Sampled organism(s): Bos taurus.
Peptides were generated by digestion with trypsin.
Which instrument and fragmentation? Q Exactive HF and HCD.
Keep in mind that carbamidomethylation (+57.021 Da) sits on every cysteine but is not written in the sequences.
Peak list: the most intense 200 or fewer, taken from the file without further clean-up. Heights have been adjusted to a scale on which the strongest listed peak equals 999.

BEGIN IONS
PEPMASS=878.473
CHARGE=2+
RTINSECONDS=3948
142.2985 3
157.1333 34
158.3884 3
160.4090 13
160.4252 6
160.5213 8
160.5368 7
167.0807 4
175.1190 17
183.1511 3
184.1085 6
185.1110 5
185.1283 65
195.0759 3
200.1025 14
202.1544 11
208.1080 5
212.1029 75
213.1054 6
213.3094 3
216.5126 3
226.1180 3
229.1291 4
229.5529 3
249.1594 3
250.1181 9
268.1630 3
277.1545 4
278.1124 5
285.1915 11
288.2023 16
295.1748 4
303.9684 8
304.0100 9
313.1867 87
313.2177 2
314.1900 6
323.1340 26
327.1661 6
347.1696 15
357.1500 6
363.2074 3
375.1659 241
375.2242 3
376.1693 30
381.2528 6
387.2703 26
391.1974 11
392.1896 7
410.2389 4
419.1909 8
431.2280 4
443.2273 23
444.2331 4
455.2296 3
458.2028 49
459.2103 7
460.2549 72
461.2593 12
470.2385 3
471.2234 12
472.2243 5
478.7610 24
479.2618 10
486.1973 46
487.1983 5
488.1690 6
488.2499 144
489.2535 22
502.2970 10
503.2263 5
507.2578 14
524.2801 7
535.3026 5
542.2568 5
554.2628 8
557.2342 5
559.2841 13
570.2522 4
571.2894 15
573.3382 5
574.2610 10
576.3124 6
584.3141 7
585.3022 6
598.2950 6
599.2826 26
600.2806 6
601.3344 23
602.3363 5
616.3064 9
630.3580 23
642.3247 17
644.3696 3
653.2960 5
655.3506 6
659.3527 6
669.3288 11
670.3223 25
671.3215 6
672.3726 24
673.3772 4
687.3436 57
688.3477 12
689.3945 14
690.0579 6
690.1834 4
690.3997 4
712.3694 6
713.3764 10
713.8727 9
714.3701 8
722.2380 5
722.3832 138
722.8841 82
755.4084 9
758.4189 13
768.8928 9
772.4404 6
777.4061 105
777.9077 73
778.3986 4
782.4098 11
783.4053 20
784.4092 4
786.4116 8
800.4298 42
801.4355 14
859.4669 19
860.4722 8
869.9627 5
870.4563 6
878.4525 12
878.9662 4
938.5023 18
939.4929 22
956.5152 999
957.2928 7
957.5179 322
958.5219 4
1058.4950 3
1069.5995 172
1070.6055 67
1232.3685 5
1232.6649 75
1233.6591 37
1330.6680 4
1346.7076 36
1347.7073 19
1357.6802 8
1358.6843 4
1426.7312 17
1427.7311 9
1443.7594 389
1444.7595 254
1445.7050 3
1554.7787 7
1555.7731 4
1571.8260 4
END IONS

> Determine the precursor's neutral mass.
1754.931 Da, obtained as 2 × (m/z − 1.00728).

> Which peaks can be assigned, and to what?
y1 +R 175.1190 | y2 +L 288.2023 | y3 +V 387.2703 | y4 +D 502.2970 | y5 +Q 630.3580 | y6 +Q 758.4189 | y7 +T 859.4669 | y8 +P 956.5152 | y8^2 478.7610 | y9 +I 1069.5995 | y9^2 535.3026 | y10 +Y 1232.6649 | y11 +N 1346.7076 | y12 +P 1443.7594 | y12^2 722.3832 | y13 +Q 1571.8260 | y13^2 786.4116 | b2 +IA 185.1283 | b3 +Q 313.1867 | b4 +P 410.2389 | b5 +N 524.2801 | b6 +Y 687.3436 | b7 +I 800.4298 | y8-H2O 938.5023 | y8-NH3 939.4929 | y12-NH3 1426.7312 | y12-H2O^2 713.3764 | y13-NH3 1554.7787 | y13-H2O^2 777.4061 | b3-H2O 295.1748 | b5-NH3 507.2578 | b6-H2O 669.3288 | b6-NH3 670.3223 | b7-NH3 783.4053 | a2 157.1333 | a3 285.1915 | a6 659.3527 | a7 772.4404 | p-NH3^2 869.9627 | int. PN-CO 184.1085 | int. AQ 200.1025 | int. PN 212.1029 | int. QP 226.1180 | int. YI-CO 249.1594 | int. NY-CO 250.1181 | int. YI 277.1545 | int. NY 278.1124 | int. PTQ 327.1661 | int. PNY 375.1659 | int. NYI 391.1974 | int. QQDV 471.2234 | int. PNYI 488.2499 | int. QPNY 503.2263 | int. PTQQD 570.2522 | int. PNYIP 585.3022 | int. PN+i 213.1054 | b3+i 314.1900 | int. PNY+i 376.1693 | int. QQDV+i 472.2243 | y8^2+i 479.2618 | int. PNYI+i 489.2535 | b6-NH3+i 671.3215 | b6+i 688.3477 | y12-H2O^2+i 713.8727 | y12-H2O^2+2i 714.3701 | y12^2+i 722.8841 | y13-H2O^2+i 777.9077 | b7-NH3+i 784.4092 | b7+i 801.4355 | y7+i 860.4722 | y8+i 957.5179 | y8+2i 958.5219 | y9+i 1070.6055 | y10+i 1233.6591 | y11+i 1347.7073 | y12-NH3+i 1427.7311 | y12+i 1444.7595 | y13-NH3+i 1555.7731

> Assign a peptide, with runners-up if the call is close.
IAQPNYIPTQQDVLR
Match confidence: high

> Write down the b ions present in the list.
b2, b3, b4, b5, b6 and b7.

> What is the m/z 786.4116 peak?
The signal at m/z 786.4116 corresponds to y13^2, namely the last 13 residues (QPNYIPTQQDVLR), charge 2+.

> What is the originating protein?
Guanine nucleotide-binding protein G(i) subunit alpha-1 (GNAI1, P63097), residues 162 to 176.